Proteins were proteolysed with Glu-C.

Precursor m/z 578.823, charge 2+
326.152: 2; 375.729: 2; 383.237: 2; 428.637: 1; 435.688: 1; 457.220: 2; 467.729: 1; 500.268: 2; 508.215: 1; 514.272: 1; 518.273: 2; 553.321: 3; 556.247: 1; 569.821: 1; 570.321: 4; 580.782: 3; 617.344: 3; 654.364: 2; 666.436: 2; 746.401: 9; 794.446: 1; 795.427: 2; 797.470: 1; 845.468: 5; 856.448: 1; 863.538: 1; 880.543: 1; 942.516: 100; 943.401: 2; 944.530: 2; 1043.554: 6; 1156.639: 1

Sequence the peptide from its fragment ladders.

The precursor, m/z 578.823 with charge state 2+, has neutral mass 1155.631 Da.

y ladder (C-terminus first), start = water + proton (19.018):
y(n) 518.273: +499.255 = residues left unassigned
y(n) 617.344: +99.071 = V
y(n) 746.401: +129.057 = E
y(n) 845.468: +99.067 = V
y(n) 942.516: +97.048 = P
y(n) 1043.554: +101.038 = T
Gap from the last y ion to MH+: 113.08 = L/I

That gives LTPVEV<499.255>; these steps do not settle the rest. Any L could be I.

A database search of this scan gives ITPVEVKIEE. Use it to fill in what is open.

499.255 = KIEE (calculated 499.264)
The peptide's calculated mass is 1155.639 Da.

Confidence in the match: 99%
Fragment assignments: b7-NH3++ (375.729), y4-H2O+ (500.268), y4+ (518.273), precursor-H2O++ (569.821), precursor-NH3++ (570.321), y5+ (617.344), y6+ (746.401), y7+ (845.468), b8-NH3+ (863.538), b8+ (880.543), y8+ (942.516), y9+ (1043.554), precursor+ (1156.639)